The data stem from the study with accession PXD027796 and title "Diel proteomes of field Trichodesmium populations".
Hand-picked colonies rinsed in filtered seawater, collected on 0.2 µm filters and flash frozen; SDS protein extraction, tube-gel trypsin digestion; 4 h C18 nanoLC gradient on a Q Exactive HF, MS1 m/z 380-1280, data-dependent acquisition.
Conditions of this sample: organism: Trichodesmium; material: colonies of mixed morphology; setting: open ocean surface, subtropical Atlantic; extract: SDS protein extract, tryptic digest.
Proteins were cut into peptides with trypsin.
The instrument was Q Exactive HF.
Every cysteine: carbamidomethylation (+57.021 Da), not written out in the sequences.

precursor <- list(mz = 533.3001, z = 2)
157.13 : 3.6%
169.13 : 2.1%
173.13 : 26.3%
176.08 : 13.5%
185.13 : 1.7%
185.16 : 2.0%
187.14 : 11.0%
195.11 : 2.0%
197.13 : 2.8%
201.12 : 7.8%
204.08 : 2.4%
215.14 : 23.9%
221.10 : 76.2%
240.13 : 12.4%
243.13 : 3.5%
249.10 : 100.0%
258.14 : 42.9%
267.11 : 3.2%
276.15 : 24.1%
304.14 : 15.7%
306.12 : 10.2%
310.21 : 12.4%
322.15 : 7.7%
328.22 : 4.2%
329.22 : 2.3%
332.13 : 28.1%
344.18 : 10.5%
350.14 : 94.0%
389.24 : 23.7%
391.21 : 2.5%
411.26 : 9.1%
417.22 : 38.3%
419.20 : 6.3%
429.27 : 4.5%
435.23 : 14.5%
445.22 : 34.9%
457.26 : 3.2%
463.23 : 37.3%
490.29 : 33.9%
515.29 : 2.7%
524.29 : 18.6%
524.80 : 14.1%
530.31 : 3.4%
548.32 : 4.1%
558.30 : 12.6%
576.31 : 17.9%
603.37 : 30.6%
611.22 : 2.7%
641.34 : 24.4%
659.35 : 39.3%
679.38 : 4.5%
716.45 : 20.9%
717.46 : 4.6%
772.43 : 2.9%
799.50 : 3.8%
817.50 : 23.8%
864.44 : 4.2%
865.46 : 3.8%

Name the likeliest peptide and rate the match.
[Gln->pyro-Glu]-QHTLLTLEK, confident

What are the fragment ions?
187.14 is int(TL-CO) | 197.13 is int(TL-H2O) | 215.14 is int(TL) | 221.10 is a2 | 243.13 is int(LE) | 249.10 is b2 | 258.14 is y2-H2O | 276.15 is y2 | 310.21 is int(TLL-H2O) | 322.15 is a3 | 328.22 is int(TLL) | 332.13 is b3-H2O | 344.18 is int(TLE) | 350.14 is b3 | 389.24 is y3 | 429.27 is int(TLLT) | 435.23 is a4 | 445.22 is b4-H2O | 457.26 is int(LTLE) | 463.23 is b4 | 490.29 is y4 | 548.32 is a5 | 558.30 is b5-H2O | 576.31 is b5 | 603.37 is y5 | 659.35 is b6-H2O | 716.45 is y6 | 772.43 is b7-H2O | 799.50 is y7-H2O | 817.50 is y7

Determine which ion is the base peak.
That peak, m/z 249.10, is b2: the first 2 residues (QH), charge 1+.

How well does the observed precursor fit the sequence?
Computed m/z 533.3006, giving -0.9 ppm error.

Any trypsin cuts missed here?
None present.